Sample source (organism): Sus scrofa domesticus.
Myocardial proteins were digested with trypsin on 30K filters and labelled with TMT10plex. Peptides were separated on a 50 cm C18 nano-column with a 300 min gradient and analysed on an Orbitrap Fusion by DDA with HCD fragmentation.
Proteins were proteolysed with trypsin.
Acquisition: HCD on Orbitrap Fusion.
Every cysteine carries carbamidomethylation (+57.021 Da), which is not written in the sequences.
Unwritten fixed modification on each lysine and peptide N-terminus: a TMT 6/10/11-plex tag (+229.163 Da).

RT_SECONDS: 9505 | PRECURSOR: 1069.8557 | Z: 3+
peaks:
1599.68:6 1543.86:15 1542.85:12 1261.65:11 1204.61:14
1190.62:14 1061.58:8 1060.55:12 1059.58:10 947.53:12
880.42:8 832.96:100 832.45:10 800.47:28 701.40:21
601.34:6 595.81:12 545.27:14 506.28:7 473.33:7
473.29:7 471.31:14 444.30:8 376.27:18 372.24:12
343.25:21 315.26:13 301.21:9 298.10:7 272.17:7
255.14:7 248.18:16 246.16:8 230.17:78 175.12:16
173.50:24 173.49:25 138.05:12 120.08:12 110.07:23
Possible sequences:
1. LTEQVFNEAPGIHCNPVQGAM(ox)YSFPR (probable)
Modifications: oxidation on M21; Calculated monoisotopic mass: 3206.5480 Da; Cleavages seen: 11 of 25; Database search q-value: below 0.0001; Protein match: Alanine aminotransferase 1 (PPP1R16A, A0A287BMB4); Taxon: Sus scrofa
Fragment matches: 175.12 = y1 | 272.17 = y2 | 506.28 = y4 | 343.25 = b1 | 444.30 = b2 | 701.40 = b4 | 800.47 = b5 | 947.53 = b6 | 1061.58 = b7 | 1190.62 = b8 | 1261.65 = b9 | 255.14 = y2-NH3 | 880.42 = y8-CH4SO | 1204.61 = y11-CH4SO | 315.26 = a1 | 110.07 = H immonium | 120.08 = F immonium | 230.17 = tag ion